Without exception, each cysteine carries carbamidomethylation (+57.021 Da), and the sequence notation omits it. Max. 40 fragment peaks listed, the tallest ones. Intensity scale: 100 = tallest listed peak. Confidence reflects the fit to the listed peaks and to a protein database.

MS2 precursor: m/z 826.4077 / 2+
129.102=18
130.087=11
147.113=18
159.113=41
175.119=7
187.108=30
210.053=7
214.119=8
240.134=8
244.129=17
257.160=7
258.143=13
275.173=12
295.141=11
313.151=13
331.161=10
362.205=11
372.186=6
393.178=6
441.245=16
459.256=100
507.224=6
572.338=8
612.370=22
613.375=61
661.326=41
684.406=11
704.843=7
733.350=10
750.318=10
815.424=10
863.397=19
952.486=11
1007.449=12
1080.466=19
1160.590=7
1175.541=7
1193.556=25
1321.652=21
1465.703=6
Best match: SVGSPSNAHNEIPSQK, 99%
Modifications: none | Molecular formula: C68H110N22O26 | Explained intensity: 71% | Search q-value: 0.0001 | Protein match: Chondroitin proteoglycan 4 domain-containing protein (gldi-5, Q17966) | Protein's organism: Caenorhabditis elegans | Observed mass: 1650.801 Da
Annotation: {"129.102": "y1-H2O", "130.087": "y1-NH3", "147.113": "y1", "159.113": "a2", "187.108": "b2", "244.129": "b3", "257.160": "y2-H2O", "258.143": "y2-NH3", "275.173": "y2", "313.151": "b4-H2O", "331.161": "b4", "362.205": "y3", "441.245": "y4-H2O", "459.256": "y4", "572.338": "y5", "661.326": "y12²⁺", "704.843": "y13²⁺", "733.350": "y14²⁺", "815.424": "y7", "952.486": "y8", "1080.466": "b11", "1175.541": "b12-H2O", "1193.556": "b12", "1321.652": "y12", "1465.703": "y14"}

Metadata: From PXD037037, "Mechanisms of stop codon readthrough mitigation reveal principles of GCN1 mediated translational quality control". Organisms in this study: Caenorhabditis elegans and Homo sapiens. Digestion enzyme: trypsin. The peptide ions were fragmented by HCD; the mass spectrometer was Q Exactive HF.